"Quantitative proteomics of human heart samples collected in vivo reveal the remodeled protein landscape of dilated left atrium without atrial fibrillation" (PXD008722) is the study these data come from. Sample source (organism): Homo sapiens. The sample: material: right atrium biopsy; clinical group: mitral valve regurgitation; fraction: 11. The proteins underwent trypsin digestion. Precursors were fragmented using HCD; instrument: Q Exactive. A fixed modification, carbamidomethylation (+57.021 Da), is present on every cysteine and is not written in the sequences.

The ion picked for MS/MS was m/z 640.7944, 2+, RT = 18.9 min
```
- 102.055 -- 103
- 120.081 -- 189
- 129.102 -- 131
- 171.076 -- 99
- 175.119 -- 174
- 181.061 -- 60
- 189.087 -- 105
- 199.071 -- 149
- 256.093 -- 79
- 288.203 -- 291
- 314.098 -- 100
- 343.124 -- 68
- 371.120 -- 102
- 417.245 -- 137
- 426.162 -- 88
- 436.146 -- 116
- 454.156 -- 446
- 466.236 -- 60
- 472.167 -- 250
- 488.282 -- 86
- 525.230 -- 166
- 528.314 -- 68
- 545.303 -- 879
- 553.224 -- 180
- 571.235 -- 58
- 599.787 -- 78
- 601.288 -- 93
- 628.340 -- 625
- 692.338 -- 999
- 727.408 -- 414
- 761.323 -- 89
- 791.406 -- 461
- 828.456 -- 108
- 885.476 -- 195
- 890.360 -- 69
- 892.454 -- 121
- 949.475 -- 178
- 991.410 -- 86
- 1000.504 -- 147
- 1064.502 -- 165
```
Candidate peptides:
1. ESN[Deamidated]GTVM[Oxidation]GAELR (confidence 0.99)
Mods: deamidation on N3 and oxidation on M7 | Molecular formula: C50H85N15O22S | Calculated monoisotopic mass: 1279.5714 Da | Error: +2.2 ppm | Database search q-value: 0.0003 | Source protein: Myosin light chain 4 (MYL4, P12829) | Protein positions: 145-156 | Order not fixed by the main ion series: E1-S2
Ion assignments:
a1 102.055
y1 175.119
a2 189.087
b2-H2O 199.071
y2 288.203
b3-H2O 314.098
b4-H2O 371.120
y3 417.245
y9-H2O++ 466.236
b5-H2O 472.167
y4 488.282
y5 545.303
b6-H2O 571.235
y6-CH4SO 628.340
y6 692.338
y7-CH4SO 727.408
y7 791.406
y8-CH4SO 828.456
y9-CH4SO 885.476
y8 892.454
y9 949.475
y10-CH4SO 1000.504
y10 1064.502